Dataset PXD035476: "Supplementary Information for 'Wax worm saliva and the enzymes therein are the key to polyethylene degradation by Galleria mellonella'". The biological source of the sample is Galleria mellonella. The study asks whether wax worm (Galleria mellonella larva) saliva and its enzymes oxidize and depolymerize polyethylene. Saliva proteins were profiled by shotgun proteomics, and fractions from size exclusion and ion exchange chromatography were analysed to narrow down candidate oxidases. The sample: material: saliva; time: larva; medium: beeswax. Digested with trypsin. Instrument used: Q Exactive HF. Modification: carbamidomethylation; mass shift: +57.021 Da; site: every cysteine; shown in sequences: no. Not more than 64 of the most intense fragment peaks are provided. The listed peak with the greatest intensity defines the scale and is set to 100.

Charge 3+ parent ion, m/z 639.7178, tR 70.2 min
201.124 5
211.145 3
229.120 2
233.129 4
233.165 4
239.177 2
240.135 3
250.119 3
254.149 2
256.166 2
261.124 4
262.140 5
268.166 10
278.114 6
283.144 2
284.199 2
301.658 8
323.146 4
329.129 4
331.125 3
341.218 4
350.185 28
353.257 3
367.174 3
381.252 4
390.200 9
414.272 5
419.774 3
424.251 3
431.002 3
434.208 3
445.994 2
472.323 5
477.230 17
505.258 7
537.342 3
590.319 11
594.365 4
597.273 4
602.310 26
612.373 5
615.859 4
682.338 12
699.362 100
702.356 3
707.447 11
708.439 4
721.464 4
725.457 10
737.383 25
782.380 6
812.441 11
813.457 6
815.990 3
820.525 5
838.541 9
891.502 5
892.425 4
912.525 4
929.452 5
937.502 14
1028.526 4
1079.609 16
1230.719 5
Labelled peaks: 505.258 is y4, 602.310 is y5, 301.658 is y5²⁺, 699.362 is y6, 350.185 is y6²⁺, 812.441 is y7, 1079.609 is y10, 284.199 is b3, 341.218 is b4, 612.373 is b7, 725.457 is b8, 838.541 is b9, 682.338 is y6-NH3, 594.365 is b7-H2O, 707.447 is b8-H2O, 820.525 is b9-H2O, 211.145 is LP internal, 268.166 is PAV internal, 329.129 is PAC internal, 381.252 is LPAV internal
Assignment: VALGLGTLLPAVLPPACVR
Certainty: confident
Formula: C88H153N23O22S
Monoisotopic mass: 1916.1281 Da
Mass error: +1.8 ppm
Intensity explained: 56%
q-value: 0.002
Precursor neutral mass: 1916.132 Da
Cleavage: one end was not made by the enzyme